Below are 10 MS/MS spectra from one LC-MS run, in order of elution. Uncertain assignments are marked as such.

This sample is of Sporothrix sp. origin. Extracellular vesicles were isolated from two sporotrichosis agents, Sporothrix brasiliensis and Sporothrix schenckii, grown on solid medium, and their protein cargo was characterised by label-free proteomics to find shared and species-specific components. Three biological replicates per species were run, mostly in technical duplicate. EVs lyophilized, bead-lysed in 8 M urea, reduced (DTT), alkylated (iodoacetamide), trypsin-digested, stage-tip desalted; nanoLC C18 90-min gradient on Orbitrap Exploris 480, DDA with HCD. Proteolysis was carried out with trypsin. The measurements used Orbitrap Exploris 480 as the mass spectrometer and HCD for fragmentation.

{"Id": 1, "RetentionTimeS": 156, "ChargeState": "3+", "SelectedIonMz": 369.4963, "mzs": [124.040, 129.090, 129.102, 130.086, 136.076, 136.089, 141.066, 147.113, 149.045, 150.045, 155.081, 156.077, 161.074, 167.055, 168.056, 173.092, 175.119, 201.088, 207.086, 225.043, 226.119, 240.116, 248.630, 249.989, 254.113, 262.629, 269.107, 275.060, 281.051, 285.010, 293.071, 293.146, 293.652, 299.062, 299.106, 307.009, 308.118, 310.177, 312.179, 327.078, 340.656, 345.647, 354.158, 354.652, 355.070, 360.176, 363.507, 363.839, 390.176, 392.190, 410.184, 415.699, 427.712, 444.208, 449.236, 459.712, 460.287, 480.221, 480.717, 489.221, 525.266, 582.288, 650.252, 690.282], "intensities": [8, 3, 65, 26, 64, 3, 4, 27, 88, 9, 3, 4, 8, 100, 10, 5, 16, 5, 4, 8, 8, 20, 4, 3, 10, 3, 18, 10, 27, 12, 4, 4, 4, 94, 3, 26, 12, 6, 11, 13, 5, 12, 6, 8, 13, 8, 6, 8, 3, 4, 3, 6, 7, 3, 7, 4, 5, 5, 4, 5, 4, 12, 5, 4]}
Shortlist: {"GMAGGM[+15.9949]HHHR": "90%"}
Theoretical neutral mass: 1105.4658 Da | Bonds covered: 5 of 9
Fragment assignments: 175.119 y1, 312.179 y2, 449.236 y3, 293.652 y4^2+, 459.712 y8^2+, 427.712 y8-CH4SO^2+, 161.074 a2

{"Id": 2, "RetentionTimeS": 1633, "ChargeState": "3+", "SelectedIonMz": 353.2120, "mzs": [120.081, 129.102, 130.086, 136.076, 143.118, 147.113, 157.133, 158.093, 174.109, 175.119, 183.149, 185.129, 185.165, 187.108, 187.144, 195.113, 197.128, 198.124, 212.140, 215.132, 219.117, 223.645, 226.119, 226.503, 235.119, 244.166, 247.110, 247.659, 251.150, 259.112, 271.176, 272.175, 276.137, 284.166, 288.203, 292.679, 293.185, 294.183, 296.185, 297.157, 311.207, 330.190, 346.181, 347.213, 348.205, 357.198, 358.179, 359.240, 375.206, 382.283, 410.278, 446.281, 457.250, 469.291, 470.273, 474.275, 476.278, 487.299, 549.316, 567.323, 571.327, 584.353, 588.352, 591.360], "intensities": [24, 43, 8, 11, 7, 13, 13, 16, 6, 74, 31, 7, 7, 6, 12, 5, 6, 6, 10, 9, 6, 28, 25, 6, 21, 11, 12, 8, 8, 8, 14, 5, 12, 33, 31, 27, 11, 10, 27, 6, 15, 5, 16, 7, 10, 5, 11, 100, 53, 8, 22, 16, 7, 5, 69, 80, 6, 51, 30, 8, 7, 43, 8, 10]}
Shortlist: {"KM[+15.9949]VVPQALR": "99%"}
Theoretical neutral mass: 1056.6114 Da | Bonds covered: 7 of 8
Fragment assignments: 175.119 y1, 288.203 y2, 359.240 y3, 487.299 y4, 584.353 y5, 292.679 y5^2+, 276.137 b2, 375.206 b3, 474.275 b4, 571.327 b5, 158.093 y1-NH3, 271.176 y2-NH3, 469.291 y4-H2O, 470.273 y4-NH3, 567.323 y5-NH3, 284.166 y5-NH3^2+, 212.140 b2-CH4SO, 259.112 b2-NH3, 311.207 b3-CH4SO, 357.198 b3-H2O, 358.179 b3-NH3, 410.278 b4-CH4SO, 457.250 b4-NH3, 446.281 a4, 157.133 internal AL-CO, 185.129 internal AL, 197.128 internal VP, 198.124 internal PQ-CO, 219.117 internal M[+15.9949]V-CO, 226.119 internal PQ, 247.110 internal M[+15.9949]V, 297.157 internal PQA, 346.181 internal M[+15.9949]VV

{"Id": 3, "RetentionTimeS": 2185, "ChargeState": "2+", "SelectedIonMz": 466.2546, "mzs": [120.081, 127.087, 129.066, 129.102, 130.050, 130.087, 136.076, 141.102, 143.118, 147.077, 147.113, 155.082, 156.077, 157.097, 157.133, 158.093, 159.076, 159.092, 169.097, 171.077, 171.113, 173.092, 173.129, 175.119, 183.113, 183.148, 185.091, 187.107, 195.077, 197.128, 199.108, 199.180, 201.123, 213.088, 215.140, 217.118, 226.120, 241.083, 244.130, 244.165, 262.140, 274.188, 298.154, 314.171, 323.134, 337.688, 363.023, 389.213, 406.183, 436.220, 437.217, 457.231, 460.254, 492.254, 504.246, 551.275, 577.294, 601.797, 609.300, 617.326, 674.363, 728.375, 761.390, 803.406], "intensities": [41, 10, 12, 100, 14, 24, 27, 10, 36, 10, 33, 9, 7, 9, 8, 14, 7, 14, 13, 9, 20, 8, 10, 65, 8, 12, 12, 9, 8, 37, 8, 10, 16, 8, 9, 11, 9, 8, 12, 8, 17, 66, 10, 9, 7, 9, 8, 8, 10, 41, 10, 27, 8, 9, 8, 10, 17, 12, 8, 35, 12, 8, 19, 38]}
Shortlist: {"KWIDDVR": "99%"}
Theoretical neutral mass: 930.4923 Da | Bonds covered: 6 of 6
Fragment assignments: 175.119 y1, 274.188 y2, 389.213 y3, 504.246 y4, 617.326 y5, 803.406 y6, 158.093 y1-NH3, 298.154 b2-NH3, 159.092 imm. W

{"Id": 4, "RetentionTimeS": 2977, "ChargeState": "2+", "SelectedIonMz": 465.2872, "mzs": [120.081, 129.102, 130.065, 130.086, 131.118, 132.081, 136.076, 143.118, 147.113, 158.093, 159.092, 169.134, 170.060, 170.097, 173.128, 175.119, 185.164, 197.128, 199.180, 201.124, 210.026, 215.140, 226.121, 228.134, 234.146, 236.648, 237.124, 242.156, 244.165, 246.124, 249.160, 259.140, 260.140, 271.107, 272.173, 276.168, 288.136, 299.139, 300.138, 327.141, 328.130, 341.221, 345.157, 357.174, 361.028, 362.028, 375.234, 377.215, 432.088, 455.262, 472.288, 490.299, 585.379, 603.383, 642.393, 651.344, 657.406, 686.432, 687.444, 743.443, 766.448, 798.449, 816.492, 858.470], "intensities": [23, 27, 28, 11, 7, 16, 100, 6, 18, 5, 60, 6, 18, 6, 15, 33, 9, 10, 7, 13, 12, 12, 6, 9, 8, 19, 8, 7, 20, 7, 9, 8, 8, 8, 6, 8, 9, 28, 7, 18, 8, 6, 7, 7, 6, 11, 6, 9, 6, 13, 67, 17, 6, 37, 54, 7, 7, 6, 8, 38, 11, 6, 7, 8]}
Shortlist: {"IENILISK": "90%"}
Theoretical neutral mass: 928.5593 Da | Bonds covered: 5 of 7
Fragment assignments: 147.113 y1, 234.146 y2, 687.444 y6, 816.492 y7, 357.174 b3, 129.102 y1-H2O, 130.086 y1-NH3, 766.448 b7-NH3, 215.140 a2

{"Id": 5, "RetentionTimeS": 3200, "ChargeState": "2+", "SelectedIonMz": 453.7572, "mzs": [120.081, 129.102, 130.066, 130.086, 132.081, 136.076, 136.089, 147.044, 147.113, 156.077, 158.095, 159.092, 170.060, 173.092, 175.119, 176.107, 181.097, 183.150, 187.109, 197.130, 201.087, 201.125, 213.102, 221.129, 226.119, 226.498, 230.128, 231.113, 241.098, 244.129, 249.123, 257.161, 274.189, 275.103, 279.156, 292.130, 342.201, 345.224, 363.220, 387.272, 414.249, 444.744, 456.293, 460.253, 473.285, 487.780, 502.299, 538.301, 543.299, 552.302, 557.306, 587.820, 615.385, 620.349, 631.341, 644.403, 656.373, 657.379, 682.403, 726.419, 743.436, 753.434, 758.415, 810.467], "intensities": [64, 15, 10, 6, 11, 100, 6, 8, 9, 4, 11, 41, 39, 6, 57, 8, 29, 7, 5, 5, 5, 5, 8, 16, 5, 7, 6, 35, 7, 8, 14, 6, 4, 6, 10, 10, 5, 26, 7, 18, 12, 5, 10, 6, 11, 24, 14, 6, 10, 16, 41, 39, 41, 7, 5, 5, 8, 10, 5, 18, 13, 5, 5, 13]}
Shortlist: {"YQLDIVR": "99%"}
Theoretical neutral mass: 905.4971 Da | Bonds covered: 6 of 6
Fragment assignments: 175.119 y1, 274.189 y2, 387.272 y3, 502.299 y4, 615.385 y5, 743.436 y6, 292.130 b2, 158.095 y1-NH3, 257.161 y2-NH3, 726.419 y6-NH3, 363.220 y6-H2O^2+, 275.103 b2-NH3, 444.744 p-H2O^2+, 342.201 internal LDI, 136.076 imm. Y

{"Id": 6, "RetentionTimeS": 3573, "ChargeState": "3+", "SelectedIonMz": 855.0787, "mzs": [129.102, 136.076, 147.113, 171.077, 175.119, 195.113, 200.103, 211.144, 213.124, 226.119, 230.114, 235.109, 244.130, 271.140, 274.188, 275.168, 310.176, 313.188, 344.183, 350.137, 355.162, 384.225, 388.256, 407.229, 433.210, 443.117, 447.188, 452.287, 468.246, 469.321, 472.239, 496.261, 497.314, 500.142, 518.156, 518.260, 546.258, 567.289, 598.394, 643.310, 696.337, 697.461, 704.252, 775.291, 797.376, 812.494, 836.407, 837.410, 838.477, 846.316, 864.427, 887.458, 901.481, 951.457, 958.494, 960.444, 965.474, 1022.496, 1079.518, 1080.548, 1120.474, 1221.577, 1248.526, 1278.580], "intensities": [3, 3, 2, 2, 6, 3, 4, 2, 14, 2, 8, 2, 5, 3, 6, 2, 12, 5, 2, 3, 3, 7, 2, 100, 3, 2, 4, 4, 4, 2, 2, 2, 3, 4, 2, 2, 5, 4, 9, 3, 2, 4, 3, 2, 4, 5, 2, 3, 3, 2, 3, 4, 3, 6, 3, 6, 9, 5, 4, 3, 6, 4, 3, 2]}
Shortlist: {"IAQALPGM[+15.9949]EGTDAAAQASSQM[+15.9949]IDVR": "90%"}
Theoretical neutral mass: 2562.2054 Da | Bonds covered: 9 of 24
Fragment assignments: 175.119 y1, 274.188 y2, 195.113 y3^2+, 864.427 y7, 951.457 y8, 1022.496 y9, 313.188 b3, 384.225 b4, 497.314 b5, 887.458 y8-CH4SO, 958.494 y9-CH4SO

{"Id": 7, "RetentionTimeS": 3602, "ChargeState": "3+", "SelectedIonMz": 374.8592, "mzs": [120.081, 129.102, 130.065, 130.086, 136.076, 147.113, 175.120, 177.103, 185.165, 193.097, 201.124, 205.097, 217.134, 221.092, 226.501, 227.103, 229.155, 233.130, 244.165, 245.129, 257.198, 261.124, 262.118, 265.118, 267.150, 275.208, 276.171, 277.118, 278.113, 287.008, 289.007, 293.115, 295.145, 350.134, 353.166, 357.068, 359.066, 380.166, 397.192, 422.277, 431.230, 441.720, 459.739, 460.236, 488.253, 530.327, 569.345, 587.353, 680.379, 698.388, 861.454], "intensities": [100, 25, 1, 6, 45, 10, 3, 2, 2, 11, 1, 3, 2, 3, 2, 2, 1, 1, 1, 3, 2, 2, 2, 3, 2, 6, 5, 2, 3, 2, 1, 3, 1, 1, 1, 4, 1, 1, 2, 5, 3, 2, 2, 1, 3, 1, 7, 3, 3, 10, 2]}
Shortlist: {"FGGYEFFKK": "99%"}
Theoretical neutral mass: 1121.5546 Da | Bonds covered: 8 of 8
Fragment assignments: 147.113 y1, 275.208 y2, 422.277 y3, 569.345 y4, 698.388 y5, 861.454 y6, 431.230 y6^2+, 459.739 y7^2+, 488.253 y8^2+, 205.097 b2, 262.118 b3, 129.102 y1-H2O, 130.086 y1-NH3, 257.198 y2-H2O, 680.379 y5-H2O, 177.103 a2, 193.097 internal GY-CO, 221.092 internal GY, 265.118 internal YE-CO, 267.150 internal FF-CO, 276.171 internal FK, 277.118 internal EF, 278.113 internal GGY, 293.115 internal YE, 295.145 internal FF, 350.134 internal GYE, 120.081 imm. F, 136.076 imm. Y

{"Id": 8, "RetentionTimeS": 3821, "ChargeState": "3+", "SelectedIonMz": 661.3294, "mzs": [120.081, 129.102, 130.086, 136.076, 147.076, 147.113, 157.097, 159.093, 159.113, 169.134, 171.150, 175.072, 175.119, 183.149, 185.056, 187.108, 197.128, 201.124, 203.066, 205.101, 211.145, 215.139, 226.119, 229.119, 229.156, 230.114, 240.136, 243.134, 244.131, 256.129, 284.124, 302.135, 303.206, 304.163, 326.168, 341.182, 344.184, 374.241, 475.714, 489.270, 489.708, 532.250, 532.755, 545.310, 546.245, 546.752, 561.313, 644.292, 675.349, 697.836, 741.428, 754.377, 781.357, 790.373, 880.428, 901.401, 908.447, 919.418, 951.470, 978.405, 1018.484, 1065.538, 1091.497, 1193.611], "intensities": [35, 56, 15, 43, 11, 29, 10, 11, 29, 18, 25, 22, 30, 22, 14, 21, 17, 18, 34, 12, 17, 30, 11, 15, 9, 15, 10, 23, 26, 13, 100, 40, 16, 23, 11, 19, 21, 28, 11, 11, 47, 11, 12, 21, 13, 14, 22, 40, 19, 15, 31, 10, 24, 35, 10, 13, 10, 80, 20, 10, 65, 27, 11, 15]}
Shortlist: {"LETMLGDTGIAVHPQDER": "99%"}
Theoretical neutral mass: 1980.9575 Da | Bonds covered: 10 of 17
Fragment assignments: 175.119 y1, 304.163 y2, 644.292 y5, 781.357 y6, 880.428 y7, 951.470 y8, 697.836 y13^2+, 754.377 y14^2+, 243.134 b2, 344.184 b3, 326.168 b3-H2O, 215.139 a2

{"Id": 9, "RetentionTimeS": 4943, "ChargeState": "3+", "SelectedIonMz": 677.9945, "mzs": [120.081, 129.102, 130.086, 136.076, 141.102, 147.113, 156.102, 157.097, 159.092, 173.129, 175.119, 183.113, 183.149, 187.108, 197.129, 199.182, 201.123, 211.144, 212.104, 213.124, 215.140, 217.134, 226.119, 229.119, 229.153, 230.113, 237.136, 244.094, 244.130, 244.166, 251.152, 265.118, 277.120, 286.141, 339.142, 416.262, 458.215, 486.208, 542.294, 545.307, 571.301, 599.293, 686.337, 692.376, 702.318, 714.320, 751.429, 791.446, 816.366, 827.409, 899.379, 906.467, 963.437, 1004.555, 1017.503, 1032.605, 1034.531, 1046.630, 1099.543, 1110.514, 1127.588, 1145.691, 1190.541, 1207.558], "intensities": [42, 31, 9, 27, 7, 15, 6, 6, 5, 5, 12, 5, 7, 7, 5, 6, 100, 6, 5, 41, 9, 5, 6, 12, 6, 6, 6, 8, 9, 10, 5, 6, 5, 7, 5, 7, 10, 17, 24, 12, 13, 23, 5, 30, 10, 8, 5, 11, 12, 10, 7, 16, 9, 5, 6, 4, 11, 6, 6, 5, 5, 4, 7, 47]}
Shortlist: {"YEKEFDSVQDVFELQR": "99%"}
Theoretical neutral mass: 2030.9585 Da | Bonds covered: 8 of 15
Fragment assignments: 175.119 y1, 416.262 y3, 545.307 y4, 692.376 y5, 791.446 y6, 906.467 y7, 1034.531 y8, 899.379 b7, 1017.503 y8-NH3, 265.118 a2, 120.081 imm. F, 136.076 imm. Y
Probably mixed in: DIGYQHIPFFNC[+57.0215]PNSPK/3 at m/z 678.66, with 147.113 y1, 229.119 b2, 244.166 y2, 286.141 b3, 542.294 y5, 714.320 b6, 816.366 y7, 827.409 b7, 963.437 y8, 1110.514 y9, 1207.558 y10

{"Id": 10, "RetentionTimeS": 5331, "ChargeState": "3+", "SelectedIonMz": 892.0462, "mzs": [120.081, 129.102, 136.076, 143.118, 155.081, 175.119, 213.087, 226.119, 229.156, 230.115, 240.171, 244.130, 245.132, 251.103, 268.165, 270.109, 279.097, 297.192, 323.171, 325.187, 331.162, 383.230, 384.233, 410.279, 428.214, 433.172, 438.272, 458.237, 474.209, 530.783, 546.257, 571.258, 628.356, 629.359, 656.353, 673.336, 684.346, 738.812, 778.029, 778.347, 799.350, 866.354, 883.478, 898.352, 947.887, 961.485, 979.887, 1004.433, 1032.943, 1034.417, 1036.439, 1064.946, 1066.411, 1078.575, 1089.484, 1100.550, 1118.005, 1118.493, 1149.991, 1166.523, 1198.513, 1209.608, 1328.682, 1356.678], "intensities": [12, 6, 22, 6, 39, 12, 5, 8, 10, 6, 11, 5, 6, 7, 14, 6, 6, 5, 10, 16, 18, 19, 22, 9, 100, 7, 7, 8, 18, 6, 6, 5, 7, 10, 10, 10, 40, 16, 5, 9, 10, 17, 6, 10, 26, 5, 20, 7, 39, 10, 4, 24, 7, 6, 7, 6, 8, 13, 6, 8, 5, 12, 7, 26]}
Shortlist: {"YDPGIGIYGM[+15.9949]DFYC[+57.0215]C[+57.0215]MTRPGER": "80%", "YDPGIGIYGMDFYC[+57.0215]C[+57.0215]M[+15.9949]TRPGER": "10%"}
The site of the modification is ambiguous.
Fragment assignments, assuming the first: 175.119 y1, 458.237 y4, 738.812 y11^2+, 898.352 y14^2+, 979.887 y15^2+, 1036.439 y16^2+, 1064.946 y17^2+, 1149.991 y19^2+, 799.350 y20^3+, 279.097 b2, 433.172 b4, 546.257 b5, 1198.513 b11, 866.354 y14-CH4SO^2+, 947.887 y15-CH4SO^2+, 1004.433 y16-CH4SO^2+, 1032.943 y17-CH4SO^2+, 251.103 a2, 120.081 imm. F, 136.076 imm. Y